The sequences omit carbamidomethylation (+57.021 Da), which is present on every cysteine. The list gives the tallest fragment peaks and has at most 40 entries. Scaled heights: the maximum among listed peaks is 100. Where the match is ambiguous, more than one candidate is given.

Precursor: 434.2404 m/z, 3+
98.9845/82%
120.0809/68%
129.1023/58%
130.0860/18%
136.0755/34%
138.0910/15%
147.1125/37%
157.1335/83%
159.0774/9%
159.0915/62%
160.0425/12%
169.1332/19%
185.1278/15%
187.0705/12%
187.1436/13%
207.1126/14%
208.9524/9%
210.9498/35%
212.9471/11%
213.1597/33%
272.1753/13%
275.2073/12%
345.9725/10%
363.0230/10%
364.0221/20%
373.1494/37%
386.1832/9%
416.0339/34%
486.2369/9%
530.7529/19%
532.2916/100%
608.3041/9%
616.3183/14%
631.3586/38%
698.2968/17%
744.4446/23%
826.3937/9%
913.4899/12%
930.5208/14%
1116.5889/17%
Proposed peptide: ALGEWIVPCKK
Estimated probability: 99%
Theoretical neutral mass: 1299.7009 Da
Matched intensity: 56%
Bonds covered: 7 of 10
Taxon: Flavobacterium johnsoniae
Fragment matches:
98.9845/82% [unassigned]
120.0809/68% [unassigned]
129.1023/58% [y(1)-H2O]
130.0860/18% [y(1)-NH3]
136.0755/34% [unassigned]
138.0910/15% [unassigned]
147.1125/37% [y(1)]
157.1335/83% [a(2)]
159.0774/9% [internal GE-CO]
159.0915/62% [imm. W]
160.0425/12% [unassigned]
169.1332/19% [unassigned]
185.1278/15% [b(2)]
187.0705/12% [internal GE]
187.1436/13% [unassigned]
207.1126/14% [unassigned]
208.9524/9% [unassigned]
210.9498/35% [unassigned]
212.9471/11% [unassigned]
213.1597/33% [internal IV]
272.1753/13% [unassigned]
275.2073/12% [y(2)]
345.9725/10% [unassigned]
363.0230/10% [unassigned]
364.0221/20% [unassigned]
373.1494/37% [internal GEW]
386.1832/9% [internal PCK]
416.0339/34% [unassigned]
486.2369/9% [internal LGEW]
530.7529/19% [unassigned]
532.2916/100% [y(4)]
608.3041/9% [unassigned]
616.3183/14% [unassigned]
631.3586/38% [y(5)]
698.2968/17% [unassigned]
744.4446/23% [y(6)]
826.3937/9% [unassigned]
913.4899/12% [y(7)-NH3]
930.5208/14% [y(7)]
1116.5889/17% [y(9)]

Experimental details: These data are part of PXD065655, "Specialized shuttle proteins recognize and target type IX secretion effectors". Origin (species): Flavobacterium johnsoniae. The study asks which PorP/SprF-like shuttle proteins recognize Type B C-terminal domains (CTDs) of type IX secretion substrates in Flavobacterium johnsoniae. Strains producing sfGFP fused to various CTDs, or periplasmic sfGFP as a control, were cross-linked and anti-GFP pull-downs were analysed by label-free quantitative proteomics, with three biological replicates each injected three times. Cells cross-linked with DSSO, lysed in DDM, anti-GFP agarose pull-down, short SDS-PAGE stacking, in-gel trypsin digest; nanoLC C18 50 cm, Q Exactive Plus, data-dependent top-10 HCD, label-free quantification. Recorded for this sample: strain: CJ1827 (streptomycin-resistant derivative of ATCC 17061); material: cell lysate; medium: Casitone Yeast Extract (CYE); extract: anti-GFP co-immunoprecipitation after DSSO cross-linking. Digestion: trypsin. The measurements were made on Q Exactive Plus. Multiply charged fragments may be listed at their singly charged m/z, since the data were charge-deconvoluted.